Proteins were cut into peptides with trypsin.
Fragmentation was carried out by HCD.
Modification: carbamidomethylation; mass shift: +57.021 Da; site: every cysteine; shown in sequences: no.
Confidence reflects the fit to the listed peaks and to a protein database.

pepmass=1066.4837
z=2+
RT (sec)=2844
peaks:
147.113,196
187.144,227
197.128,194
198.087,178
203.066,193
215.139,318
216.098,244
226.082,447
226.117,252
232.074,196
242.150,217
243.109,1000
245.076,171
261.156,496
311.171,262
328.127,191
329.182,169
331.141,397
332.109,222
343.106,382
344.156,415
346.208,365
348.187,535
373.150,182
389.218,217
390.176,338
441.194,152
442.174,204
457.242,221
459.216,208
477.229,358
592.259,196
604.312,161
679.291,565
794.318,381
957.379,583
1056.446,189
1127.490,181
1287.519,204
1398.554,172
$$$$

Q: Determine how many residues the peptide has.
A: Number of residues: 18.

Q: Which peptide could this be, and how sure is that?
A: LTNQFLQCAVYDSDESNK (confidence 0.99)

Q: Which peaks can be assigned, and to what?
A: y1 147.113; y2 261.156; y3 348.187; y4 477.229; y5 592.259; y6 679.291; y7 794.318; y8 957.379; y9 1056.446; y10 1127.490; y11 1287.519; b2 215.139; b3 329.182; b4 457.242; b5 604.312; y4-H2O 459.216; y12-NH3 1398.554; b2-H2O 197.128; b3-H2O 311.171; a2 187.144; int. TN-H2O 198.087; int. DS 203.066; int. TN 216.098; int. CA 232.074; int. LQ 242.150; int. NQ 243.109; int. DE 245.076; int. SDE 332.109; int. TNQ 344.156; int. QFL 389.218; int. NQF 390.176

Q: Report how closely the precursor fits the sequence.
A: The calculated value is m/z 1066.4837, and the resulting error is 0.0 ppm.

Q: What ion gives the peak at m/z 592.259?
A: It is y5 at m/z 592.259: the last 5 residues (DESNK), charge 1+.

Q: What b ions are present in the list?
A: b2, b3, b4 and b5.